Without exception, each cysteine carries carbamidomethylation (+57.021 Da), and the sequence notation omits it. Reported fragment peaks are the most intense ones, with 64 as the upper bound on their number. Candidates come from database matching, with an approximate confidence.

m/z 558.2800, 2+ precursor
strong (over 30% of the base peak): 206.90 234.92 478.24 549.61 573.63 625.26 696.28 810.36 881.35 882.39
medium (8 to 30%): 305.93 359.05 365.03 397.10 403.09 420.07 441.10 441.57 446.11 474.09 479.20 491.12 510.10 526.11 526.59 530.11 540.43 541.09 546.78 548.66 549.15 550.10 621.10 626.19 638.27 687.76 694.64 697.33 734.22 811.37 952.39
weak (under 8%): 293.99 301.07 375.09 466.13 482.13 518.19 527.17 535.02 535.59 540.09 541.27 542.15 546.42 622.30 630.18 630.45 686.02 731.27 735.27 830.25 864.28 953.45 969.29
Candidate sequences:
#1 YAANAFLAM[Oxidation]K	0.99
Mods: oxidation on M9
Elemental formula: C51H78N12O14S
Theoretical neutral mass: 1114.5481 Da
Explained intensity: 67%
Bond coverage: 9 of 9
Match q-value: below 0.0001
Order taken from the database: none
Fragment annotation: 206.90 is a2; 234.92 is b2; 293.99 is y2; 305.93 is b3; 365.03 is y3; 403.09 is b4-NH3; 420.07 is b4; 441.10 is y8++; 474.09 is b5-NH3; 478.24 is y4; 479.20 is y4 13C; 491.12 is b5; 549.61 is prec-H2O++; 621.10 is b6-NH3; 625.26 is y5; 626.19 is y5 13C; 638.27 is b6; 696.28 is y6; 697.33 is y6 13C; 734.22 is b7-NH3; 735.27 is b7-NH3 13C; 810.36 is y7; 811.37 is y7 13C; 864.28 is y8-NH3; 881.35 is y8; 882.39 is y8 13C; 952.39 is y9; 953.45 is y9 13C; 969.29 is b9

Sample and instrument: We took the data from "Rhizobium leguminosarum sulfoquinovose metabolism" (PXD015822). Organism: Rhizobium cf. leguminosarum. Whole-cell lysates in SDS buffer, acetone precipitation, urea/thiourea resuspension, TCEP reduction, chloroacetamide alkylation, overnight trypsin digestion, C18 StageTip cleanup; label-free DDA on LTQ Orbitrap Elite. Conditions of this sample: material: whole cell lysate; treatment: sulfoquinovose. Proteins were proteolysed with trypsin. The peptide ions were fragmented by CID; the mass spectrometer was LTQ Orbitrap Elite. MS2 resolution: low (0.5 m/z tolerance).